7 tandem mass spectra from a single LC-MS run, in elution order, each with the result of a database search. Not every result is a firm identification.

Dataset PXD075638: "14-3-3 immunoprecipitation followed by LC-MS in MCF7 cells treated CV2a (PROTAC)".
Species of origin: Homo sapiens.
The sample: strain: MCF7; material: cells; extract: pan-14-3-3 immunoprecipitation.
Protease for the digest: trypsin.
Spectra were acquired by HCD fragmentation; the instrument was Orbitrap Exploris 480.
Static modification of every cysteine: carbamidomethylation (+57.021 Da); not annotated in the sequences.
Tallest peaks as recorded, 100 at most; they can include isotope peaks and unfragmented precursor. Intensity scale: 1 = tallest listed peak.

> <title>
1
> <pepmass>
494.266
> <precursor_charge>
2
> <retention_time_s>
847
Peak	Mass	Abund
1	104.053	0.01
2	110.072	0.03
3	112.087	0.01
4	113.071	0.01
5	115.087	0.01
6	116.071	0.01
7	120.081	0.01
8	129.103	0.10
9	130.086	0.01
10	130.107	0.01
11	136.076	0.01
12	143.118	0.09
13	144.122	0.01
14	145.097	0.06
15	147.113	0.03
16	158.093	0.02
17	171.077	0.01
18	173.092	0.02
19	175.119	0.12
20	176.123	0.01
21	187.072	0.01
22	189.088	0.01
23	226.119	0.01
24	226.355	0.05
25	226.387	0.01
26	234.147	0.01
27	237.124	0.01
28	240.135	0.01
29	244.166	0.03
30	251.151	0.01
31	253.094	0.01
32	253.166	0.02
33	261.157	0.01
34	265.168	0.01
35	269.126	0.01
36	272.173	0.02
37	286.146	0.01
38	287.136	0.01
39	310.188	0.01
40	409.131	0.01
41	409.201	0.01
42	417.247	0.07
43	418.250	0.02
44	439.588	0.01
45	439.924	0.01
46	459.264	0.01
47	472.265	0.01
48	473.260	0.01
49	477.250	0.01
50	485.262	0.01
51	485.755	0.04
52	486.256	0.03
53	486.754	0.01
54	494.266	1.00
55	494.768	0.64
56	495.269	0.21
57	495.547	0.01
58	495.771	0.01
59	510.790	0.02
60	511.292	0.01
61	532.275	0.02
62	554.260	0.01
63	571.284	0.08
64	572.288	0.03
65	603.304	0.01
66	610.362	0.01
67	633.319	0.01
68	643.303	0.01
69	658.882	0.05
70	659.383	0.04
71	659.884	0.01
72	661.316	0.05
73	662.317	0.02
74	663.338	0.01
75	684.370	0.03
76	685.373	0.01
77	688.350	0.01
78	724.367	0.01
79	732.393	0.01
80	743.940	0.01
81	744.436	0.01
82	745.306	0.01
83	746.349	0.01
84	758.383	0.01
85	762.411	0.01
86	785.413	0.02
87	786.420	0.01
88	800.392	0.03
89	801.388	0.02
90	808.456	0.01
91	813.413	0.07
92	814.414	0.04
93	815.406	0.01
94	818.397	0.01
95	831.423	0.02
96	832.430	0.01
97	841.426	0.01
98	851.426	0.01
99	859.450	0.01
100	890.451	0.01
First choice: RAEVDLER
Assignment confidence: leaning
Marked peaks: imm R-NH3 (112.087) | y1-NH3+ (158.093) | y1+ (175.119) | y1+ iso1 (176.123) | b5++ (286.146) | y2-NH3+ (287.136) | y3+ (417.247) | y3+ iso1 (418.250) | precursor-H2O++ (485.262) | precursor-NH3++ (485.755) | precursor-NH3++ iso1 (486.256) | precursor-NH3++ iso2 (486.754) | precursor++ (494.266) | precursor++ iso1 (494.768) | precursor++ iso2 (495.269) | precursor++ iso3 (495.771) | y4+ (532.275) | b5-NH3+ (554.260) | b5+ (571.284) | b5+ iso1 (572.288) | b6+ (684.370) | b6+ iso1 (685.373) | a7+ (785.413) | a7+ iso1 (786.420) | b7+ (813.413) | b7+ iso1 (814.414) | y7+ (831.423) | y7+ iso1 (832.430)

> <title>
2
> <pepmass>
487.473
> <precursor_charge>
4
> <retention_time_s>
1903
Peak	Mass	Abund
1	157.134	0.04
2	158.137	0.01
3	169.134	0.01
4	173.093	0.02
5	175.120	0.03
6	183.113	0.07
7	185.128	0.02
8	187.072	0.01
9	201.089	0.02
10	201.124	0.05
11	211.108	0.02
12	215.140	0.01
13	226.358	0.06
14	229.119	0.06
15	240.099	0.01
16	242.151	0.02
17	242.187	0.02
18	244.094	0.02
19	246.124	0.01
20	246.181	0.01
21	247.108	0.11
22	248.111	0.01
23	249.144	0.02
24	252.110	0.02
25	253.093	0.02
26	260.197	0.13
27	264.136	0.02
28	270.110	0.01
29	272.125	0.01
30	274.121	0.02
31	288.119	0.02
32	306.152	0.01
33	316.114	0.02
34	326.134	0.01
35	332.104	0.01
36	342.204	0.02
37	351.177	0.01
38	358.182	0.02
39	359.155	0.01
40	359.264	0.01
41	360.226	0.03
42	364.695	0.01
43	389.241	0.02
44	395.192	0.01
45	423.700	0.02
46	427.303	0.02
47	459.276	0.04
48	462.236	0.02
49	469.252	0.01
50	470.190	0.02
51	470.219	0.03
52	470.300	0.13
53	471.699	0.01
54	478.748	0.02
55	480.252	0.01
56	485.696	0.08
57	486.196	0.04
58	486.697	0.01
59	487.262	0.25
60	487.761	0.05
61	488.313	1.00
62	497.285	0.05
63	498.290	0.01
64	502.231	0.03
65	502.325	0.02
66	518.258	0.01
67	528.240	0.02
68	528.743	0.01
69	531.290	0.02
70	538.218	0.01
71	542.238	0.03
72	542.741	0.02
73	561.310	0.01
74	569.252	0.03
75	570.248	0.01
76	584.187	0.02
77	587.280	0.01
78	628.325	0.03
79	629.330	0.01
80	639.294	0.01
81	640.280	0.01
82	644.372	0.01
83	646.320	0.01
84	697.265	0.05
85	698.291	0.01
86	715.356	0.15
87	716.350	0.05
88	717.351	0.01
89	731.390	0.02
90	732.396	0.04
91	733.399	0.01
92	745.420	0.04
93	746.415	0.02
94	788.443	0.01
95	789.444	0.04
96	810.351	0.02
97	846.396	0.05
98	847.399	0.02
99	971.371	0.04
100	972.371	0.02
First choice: QYLDHCGNLMSMHNVK
Assignment confidence: confident
Elemental formula: C81H127N25O25S3 | Matched intensity: 21%
Marked peaks: y2+ (246.181) | y4++ (249.144) | a2+ (264.136) | b2-H2O+ (274.121) | y5-NH3++ (306.152) | int(CGN) (332.104) | int(HNV) (351.177) | y6++ (358.182) | y3+ (360.226) | y7++ (423.700) | y8++ (480.252) | b8-H2O++ (485.696) | b8-H2O++ iso1 (486.196) | b8-H2O++ iso2 (486.697) | y4+ (497.285) | y4+ iso1 (498.290) | b4-H2O+ (502.231) | b9-H2O++ (542.238) | b9-H2O++ iso1 (542.741) | y5+ (628.325) | y5+ iso1 (629.330) | b5-H2O+ (639.294) | b5-NH3+ (640.280) | y6+ (715.356) | y7+ (846.396) | y7+ iso1 (847.399) | b8-NH3+ (971.371) | b8-NH3+ iso1 (972.371)

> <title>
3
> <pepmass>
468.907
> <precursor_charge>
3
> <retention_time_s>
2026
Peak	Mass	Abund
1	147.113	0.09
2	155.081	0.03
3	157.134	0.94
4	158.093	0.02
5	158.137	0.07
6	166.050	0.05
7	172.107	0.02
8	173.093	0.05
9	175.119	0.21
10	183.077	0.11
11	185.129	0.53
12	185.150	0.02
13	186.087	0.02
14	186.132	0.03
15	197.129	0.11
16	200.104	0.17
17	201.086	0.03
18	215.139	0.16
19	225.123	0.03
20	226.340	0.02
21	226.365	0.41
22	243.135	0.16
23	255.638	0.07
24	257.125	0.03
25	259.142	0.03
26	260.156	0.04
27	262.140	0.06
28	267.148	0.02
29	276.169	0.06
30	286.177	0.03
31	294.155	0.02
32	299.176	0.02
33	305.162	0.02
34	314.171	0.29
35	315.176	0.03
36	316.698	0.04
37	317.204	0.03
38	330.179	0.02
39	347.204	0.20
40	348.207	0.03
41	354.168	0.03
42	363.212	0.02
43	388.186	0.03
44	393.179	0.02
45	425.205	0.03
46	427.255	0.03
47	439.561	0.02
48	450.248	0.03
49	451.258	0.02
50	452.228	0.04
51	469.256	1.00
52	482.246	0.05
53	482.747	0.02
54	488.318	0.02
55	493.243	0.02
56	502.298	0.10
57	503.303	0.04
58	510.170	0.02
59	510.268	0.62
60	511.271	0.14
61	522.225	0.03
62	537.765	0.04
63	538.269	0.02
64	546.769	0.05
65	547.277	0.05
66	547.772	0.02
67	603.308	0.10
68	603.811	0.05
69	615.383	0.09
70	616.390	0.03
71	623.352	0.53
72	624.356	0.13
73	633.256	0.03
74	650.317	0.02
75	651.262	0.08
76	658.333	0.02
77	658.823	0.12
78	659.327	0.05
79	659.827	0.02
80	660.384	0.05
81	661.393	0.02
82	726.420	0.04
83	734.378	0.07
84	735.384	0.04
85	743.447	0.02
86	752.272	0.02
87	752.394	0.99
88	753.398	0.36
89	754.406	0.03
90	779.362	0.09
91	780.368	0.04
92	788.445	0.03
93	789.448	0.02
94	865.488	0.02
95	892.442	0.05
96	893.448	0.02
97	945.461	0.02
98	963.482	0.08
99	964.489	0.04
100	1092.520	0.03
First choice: AQLEALKEEMDK
Assignment confidence: confident
Elemental formula: C59H101N15O22S | Matched intensity: 16%
Marked peaks: y1+ (147.113) | a2+ (172.107) | b2-NH3+ (183.077) | b2+ (200.104) | y2+ (262.140) | y3+ (393.179) | b4-NH3+ (425.205) | y8++ (482.246) | y8++ iso1 (482.747) | y4+ (522.225) | y9-H2O++ (537.765) | y9-H2O++ iso1 (538.269) | y9++ (546.769) | y10++ (603.308) | y10++ iso1 (603.811) | y5-H2O+ (633.256) | y5+ (651.262) | y11-H2O++ (658.333) | y11-NH3++ (658.823) | y11-NH3++ iso1 (659.327) | y11-NH3++ iso2 (659.827) | y6+ (779.362) | y6+ iso1 (780.368) | b8-H2O+ (865.488) | y7+ (892.442) | y7+ iso1 (893.448) | y8-H2O+ (945.461) | y8+ (963.482) | y8+ iso1 (964.489) | y9+ (1092.520)
Probably mixed in: VGHVGPLQIGQAVK (3+), giving b3+ (294.155) | b5+ (450.248) | y5+ (502.298) | y6+ (615.383) | b7+ (660.384) | b8+ (788.445)

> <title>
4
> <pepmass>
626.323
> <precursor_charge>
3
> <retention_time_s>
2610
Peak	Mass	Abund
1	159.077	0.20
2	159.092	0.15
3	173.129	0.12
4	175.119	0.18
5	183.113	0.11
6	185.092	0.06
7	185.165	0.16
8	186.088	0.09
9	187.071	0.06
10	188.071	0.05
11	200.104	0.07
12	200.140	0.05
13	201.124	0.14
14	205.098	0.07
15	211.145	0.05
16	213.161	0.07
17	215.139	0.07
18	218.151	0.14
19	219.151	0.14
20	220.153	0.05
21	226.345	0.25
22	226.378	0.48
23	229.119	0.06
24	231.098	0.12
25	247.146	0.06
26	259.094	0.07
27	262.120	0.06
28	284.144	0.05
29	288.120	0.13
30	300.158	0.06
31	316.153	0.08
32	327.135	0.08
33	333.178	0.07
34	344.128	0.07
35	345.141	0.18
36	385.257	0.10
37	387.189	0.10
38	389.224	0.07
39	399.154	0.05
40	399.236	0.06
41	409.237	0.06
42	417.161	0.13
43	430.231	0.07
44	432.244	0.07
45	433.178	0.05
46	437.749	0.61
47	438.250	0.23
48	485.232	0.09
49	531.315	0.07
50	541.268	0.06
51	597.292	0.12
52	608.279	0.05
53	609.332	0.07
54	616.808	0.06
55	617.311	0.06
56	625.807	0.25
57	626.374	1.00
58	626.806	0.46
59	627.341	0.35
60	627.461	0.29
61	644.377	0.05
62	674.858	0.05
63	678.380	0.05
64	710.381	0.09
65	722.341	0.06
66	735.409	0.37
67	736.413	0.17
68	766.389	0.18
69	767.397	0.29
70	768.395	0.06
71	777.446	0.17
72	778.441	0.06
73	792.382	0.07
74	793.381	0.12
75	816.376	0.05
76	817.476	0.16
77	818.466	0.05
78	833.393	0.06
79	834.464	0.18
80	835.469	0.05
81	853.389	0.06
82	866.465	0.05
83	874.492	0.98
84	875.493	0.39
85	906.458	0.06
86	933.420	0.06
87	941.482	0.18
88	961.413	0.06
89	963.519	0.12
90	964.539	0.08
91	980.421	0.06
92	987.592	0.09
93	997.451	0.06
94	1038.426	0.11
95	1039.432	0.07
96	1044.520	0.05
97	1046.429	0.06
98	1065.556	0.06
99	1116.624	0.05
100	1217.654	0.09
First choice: unassigned

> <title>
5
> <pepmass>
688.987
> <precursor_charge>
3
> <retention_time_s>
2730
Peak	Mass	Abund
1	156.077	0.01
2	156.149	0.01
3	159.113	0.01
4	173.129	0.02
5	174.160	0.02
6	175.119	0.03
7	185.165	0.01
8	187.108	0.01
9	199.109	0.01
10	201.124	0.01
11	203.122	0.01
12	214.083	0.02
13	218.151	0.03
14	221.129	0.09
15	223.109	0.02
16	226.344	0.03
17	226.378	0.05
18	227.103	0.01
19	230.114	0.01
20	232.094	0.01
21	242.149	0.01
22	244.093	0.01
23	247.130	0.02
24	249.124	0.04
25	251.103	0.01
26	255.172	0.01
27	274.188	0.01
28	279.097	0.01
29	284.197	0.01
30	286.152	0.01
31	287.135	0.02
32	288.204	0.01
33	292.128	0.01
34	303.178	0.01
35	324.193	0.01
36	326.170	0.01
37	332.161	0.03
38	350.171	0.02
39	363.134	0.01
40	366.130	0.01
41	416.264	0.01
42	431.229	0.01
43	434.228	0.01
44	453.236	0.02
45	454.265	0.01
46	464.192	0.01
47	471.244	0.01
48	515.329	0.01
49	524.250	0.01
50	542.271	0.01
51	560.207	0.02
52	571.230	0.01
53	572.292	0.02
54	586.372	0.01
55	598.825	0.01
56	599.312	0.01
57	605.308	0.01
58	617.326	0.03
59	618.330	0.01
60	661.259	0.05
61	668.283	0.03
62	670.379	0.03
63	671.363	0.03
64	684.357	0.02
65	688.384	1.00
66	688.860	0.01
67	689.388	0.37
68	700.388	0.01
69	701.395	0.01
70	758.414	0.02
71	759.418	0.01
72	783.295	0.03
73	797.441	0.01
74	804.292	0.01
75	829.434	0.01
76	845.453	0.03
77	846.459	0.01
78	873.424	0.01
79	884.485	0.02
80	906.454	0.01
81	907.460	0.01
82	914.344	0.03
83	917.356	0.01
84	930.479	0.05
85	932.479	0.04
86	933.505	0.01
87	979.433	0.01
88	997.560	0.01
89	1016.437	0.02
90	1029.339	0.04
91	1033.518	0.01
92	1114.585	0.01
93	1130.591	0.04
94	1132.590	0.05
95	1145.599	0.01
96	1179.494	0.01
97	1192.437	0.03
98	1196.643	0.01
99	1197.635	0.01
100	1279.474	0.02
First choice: SSGMPTDQESLSSGDAVLQR
Assignment confidence: confident
Elemental formula: C82H137N25O35S | Matched intensity: 10%
Marked peaks: y1+ (175.119) | b3-H2O+ (214.083) | b3+ (232.094) | y2-NH3+ (286.152) | y2+ (303.178) | b4+ (363.134) | y3+ (416.264) | y4+ (515.329) | y5+ (586.372) | y6-NH3+ (684.357) | y7+ (758.414) | y7+ iso1 (759.418) | y8+ (845.453) | y8+ iso1 (846.459) | y9+ (932.479) | y11-H2O+ (1114.585) | y11+ (1132.590)
Probably mixed in: VSYDMDGFCER (2+), giving b2+ (187.108) | b3+ (350.171) | y3+ (464.192) | y5+ (668.283) | y9+ (1192.437) | y10+ (1279.474)

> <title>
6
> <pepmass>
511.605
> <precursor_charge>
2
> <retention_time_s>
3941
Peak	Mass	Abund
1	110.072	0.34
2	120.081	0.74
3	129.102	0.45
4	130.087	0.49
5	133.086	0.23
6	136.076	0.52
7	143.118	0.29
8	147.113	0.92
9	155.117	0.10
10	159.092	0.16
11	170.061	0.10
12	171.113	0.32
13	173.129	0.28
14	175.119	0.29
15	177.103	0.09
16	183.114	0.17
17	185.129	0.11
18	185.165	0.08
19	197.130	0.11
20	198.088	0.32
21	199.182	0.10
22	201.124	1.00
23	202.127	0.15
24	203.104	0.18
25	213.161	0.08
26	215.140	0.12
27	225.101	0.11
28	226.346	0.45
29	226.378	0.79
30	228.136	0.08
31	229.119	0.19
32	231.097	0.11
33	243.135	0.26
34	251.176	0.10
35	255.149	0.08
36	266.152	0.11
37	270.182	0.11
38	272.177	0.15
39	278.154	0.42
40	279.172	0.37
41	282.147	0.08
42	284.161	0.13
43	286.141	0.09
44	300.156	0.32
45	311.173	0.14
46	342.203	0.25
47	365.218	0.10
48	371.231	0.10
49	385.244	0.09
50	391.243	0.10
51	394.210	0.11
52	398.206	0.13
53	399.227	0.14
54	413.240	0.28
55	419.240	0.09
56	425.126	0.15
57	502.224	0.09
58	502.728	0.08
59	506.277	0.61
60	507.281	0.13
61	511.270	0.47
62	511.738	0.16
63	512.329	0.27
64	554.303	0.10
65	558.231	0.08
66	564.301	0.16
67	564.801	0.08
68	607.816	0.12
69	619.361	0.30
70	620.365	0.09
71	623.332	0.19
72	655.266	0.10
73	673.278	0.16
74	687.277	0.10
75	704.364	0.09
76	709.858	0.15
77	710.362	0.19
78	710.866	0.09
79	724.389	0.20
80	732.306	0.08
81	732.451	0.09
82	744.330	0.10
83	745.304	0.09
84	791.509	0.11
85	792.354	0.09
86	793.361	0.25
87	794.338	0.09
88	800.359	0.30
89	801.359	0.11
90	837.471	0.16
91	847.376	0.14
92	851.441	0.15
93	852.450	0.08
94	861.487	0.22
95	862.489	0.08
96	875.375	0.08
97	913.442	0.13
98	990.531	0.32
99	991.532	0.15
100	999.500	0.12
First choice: none found

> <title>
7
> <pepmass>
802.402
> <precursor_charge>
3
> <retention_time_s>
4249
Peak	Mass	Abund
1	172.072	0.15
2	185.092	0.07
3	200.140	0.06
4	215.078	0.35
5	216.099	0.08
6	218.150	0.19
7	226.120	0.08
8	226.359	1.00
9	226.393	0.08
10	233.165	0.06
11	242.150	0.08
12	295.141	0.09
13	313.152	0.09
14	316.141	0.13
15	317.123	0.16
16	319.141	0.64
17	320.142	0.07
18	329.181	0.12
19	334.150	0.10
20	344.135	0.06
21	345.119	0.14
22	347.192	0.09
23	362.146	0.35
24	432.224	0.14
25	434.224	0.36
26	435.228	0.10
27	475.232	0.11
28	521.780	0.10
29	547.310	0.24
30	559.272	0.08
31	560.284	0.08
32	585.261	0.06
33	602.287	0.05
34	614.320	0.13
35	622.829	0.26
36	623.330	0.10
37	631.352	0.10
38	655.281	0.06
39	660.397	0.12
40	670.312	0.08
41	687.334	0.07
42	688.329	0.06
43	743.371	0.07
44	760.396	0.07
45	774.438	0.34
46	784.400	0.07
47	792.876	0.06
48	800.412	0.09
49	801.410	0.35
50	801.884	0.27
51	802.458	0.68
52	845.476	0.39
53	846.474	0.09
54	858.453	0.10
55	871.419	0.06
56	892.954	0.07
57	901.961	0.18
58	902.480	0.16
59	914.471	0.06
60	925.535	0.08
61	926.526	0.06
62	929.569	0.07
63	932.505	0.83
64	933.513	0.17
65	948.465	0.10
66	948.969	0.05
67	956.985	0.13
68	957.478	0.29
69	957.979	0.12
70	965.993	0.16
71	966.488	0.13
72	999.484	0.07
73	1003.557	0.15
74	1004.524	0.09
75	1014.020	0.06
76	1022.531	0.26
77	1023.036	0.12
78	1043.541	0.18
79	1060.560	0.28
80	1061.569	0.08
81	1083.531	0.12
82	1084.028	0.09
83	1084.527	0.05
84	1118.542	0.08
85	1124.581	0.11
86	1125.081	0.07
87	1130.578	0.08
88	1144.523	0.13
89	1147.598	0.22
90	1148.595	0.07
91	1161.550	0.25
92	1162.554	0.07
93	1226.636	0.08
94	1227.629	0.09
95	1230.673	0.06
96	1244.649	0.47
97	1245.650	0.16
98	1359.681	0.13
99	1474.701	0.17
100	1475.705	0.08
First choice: not identified